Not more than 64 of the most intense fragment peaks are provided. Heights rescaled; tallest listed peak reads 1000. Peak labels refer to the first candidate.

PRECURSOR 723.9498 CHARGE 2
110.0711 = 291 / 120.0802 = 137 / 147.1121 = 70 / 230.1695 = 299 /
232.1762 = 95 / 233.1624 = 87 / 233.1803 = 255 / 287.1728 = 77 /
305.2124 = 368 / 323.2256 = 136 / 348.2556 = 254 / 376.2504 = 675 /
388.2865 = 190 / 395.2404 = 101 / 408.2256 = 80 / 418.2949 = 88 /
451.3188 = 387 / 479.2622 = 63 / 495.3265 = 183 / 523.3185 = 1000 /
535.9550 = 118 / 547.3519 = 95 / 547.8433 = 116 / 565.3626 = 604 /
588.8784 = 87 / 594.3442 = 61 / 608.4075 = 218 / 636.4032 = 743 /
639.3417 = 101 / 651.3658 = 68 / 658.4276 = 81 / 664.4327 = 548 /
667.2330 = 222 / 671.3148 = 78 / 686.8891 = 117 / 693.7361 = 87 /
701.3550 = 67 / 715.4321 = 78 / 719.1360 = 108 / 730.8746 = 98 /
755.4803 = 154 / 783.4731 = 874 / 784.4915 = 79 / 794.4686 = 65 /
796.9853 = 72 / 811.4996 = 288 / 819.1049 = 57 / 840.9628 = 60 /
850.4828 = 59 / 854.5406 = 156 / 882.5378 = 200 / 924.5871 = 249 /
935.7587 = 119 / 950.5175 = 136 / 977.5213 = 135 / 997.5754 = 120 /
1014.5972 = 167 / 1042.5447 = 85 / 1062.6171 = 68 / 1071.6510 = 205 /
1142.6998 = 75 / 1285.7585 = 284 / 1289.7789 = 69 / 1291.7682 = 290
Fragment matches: 451.3188 is y1; 565.3626 is y2; 664.4327 is y3; 811.4996 is y4; 924.5871 is y5; 1071.6510 is y6; 376.2504 is b1; 523.3185 is b2; 636.4032 is b3; 783.4731 is b4; 882.5378 is b5; 547.3519 is y2-H2O; 794.4686 is y4-NH3; 348.2556 is a1; 495.3265 is a2; 608.4075 is a3; 755.4803 is a4; 854.5406 is a5; 715.4321 is precursor-NH3 2+; 408.2256 is int FLF; 120.0802 is imm. F; 305.2124 is tag ion
Best match: (+304.21)-AFLFVNK(+304.21) [almost certain, 99%]
Chemical formula: C58[13C]14H113N11[15N]4O15 | Calculated mass: 1445.8892 Da | Mass error: -2.8 ppm | Matched intensity: 60% | Backbone bonds with an ion: 6 of 6 | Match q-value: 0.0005 | Order not shown by the fragments: none

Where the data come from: The sample originates from Homo sapiens. Digestion: trypsin. Setup: Orbitrap Astral, HCD.